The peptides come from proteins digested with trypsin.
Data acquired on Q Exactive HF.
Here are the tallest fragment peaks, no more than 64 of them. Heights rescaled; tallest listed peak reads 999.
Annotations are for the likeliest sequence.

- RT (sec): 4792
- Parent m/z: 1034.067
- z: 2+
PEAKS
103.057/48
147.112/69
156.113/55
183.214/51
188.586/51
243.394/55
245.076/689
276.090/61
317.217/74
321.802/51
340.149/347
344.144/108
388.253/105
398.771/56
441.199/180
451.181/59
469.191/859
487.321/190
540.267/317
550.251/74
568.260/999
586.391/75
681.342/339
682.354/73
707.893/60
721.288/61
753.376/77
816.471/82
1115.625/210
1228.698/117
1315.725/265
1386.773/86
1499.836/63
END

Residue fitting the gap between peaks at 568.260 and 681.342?
The peaks are 113.082 apart, matching leucine or isoleucine (L/I) with residue mass 113.084.

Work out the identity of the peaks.
147.112: y1
245.076: internal DE
317.217: y3
340.149: b3
344.144: internal DEV
388.253: y4
441.199: a4
451.181: b4-H2O
469.191: b4
487.321: y5
540.267: a5
550.251: b5-H2O
568.260: b5
586.391: y6
681.342: b6
816.471: y8
1115.625: y11
1228.698: y12
1315.725: y13
1386.773: y14

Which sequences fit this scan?
[Gln->pyro-Glu]-QLDEVLASIDALTEVVAAVK
Confidence: 0.99

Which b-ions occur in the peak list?
b3, b4, b5 and b6.